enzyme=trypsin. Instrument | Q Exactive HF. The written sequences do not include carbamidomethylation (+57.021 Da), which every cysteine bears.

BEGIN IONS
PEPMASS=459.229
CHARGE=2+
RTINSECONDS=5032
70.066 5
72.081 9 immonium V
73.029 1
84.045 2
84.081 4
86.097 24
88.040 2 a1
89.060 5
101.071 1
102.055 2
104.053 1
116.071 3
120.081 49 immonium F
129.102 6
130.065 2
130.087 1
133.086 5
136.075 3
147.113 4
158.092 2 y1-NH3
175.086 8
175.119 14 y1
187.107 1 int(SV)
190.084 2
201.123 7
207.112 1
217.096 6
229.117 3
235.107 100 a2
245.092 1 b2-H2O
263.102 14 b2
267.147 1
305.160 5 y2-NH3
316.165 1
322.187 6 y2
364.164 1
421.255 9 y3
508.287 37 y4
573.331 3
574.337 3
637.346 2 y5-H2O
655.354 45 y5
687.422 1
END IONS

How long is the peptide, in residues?
Its length is 7 residues.

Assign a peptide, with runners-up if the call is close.
DFFSVFR
Confidence: secure, 99%

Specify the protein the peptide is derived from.
Succinate dehydrogenase [ubiquinone] iron-sulfur subunit, mitochondrial (A0A7M6UNT9), residues 267 to 273.